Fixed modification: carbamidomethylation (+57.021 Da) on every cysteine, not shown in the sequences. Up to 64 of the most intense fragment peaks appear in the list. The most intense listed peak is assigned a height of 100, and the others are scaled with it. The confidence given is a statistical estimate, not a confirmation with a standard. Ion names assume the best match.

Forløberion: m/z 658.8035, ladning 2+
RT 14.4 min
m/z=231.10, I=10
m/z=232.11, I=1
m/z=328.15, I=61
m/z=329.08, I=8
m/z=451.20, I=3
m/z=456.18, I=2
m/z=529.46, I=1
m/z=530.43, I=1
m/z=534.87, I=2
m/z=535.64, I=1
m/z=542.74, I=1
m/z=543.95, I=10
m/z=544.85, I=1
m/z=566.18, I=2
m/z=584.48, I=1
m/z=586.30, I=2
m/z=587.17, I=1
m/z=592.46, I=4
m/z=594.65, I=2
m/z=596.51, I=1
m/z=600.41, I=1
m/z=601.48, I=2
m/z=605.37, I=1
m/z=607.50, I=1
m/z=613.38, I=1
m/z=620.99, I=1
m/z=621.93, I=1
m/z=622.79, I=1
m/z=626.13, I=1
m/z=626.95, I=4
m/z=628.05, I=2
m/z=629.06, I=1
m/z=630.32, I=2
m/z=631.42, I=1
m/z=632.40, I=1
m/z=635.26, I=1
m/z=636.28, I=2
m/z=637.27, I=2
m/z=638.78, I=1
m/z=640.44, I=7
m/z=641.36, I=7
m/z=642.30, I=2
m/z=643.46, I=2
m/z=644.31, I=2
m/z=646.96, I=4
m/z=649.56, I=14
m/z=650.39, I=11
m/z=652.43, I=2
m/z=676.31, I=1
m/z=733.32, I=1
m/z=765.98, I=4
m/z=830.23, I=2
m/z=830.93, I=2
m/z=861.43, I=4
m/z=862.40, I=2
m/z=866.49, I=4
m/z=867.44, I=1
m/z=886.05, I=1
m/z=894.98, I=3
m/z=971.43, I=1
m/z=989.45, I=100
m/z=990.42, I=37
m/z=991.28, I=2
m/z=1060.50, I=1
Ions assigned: 231.10 is y2+ | 328.15 is y3+ | 451.20 is b6+ | 456.18 is y4+ | 543.95 is b14++ | 592.46 is b15++ | 649.56 is precursor-H2O++ | 861.43 is b12+ | 862.40 is b12+ 13C | 866.49 is y10+ | 867.44 is y10+ 13C | 989.45 is b13+ | 990.42 is b13+ 13C
Shortlist:
1. GAGAGHPGAGGAQPPD | high, 99%
Formula: C54H81N19O20; Error: +1.5 ppm; Matched intensity: 70%; Bonds covered: 5 of 15; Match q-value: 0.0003; Neutral mass: 1315.592 Da; Specificity: one end was not made by the enzyme

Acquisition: The sample: run type: standard; material: synthetic tryptic peptide pool. Mass spectrometer: Orbitrap Fusion ETD. Fragmentation method: CID. Fragment m/z values are accurate only to about 0.5. Origin: chemical peptide synthesis.